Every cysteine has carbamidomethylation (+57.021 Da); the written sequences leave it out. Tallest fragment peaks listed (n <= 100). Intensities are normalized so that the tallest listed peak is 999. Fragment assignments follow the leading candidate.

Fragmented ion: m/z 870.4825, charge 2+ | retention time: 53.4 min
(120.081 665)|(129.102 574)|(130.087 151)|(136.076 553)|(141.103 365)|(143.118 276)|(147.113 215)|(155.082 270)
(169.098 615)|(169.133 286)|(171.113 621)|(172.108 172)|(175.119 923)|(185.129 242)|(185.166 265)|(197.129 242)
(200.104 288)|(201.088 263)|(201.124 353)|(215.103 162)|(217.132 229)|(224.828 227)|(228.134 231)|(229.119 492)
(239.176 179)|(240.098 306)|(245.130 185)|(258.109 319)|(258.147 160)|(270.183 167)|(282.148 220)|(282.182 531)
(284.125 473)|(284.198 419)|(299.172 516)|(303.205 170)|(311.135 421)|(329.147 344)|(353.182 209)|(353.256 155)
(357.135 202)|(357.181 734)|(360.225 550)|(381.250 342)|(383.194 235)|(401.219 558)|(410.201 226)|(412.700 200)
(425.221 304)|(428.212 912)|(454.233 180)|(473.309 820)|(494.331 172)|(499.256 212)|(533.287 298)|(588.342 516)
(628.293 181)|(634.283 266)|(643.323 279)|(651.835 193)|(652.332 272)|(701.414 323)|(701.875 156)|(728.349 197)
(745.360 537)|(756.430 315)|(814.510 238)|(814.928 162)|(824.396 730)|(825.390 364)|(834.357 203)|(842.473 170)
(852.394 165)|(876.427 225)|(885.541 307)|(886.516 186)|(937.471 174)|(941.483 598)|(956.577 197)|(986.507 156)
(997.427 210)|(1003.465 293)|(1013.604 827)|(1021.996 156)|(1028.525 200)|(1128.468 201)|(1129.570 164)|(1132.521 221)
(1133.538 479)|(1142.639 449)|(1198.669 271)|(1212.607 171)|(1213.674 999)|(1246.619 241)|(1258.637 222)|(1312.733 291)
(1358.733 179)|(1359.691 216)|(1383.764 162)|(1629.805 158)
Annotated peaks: 1213.674 is y13, 428.212 is b4, 1013.604 is y11, 473.309 is y5, 357.181 is b3, 129.102 is y1-18, 360.225 is y4, 299.172 is internal-QAV, 588.342 is y6, 229.119 is b2, 1142.639 is y12, 311.135 is internal-EQA-18, 201.124 is a2, 329.147 is internal-EQA, 701.414 is y7, 258.109 is internal-AEG, 756.430 is y16^2, 885.541 is y9, 240.098 is internal-AEG-18, 1312.733 is y14, 200.104 is internal-GAA, 814.510 is y8, 228.134 is internal-IGG, 410.201 is b4-18, 147.113 is y1, 956.577 is y10, 303.205 is y3, 1383.764 is y15, 130.087 is y1-17
ID: VEQAVAEGAAIIDIGGVK (99%)
Modified residues: none; Molecular formula: C76H130N20O26; Calculated monoisotopic mass: 1738.9465 Da; Cleavages seen: 15 of 17; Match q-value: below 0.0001; From protein: Dihydropteroate synthase (folP, A0ABY6IB47); Species: Streptomyces peucetius; Precursor neutral mass: 1738.950 Da

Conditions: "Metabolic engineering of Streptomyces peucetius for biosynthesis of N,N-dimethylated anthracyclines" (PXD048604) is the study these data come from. Sample: Streptomyces peucetius subsp. caesius. The enzyme used for digestion was trypsin. The measurements used Q Exactive HF as the mass spectrometer and HCD for fragmentation.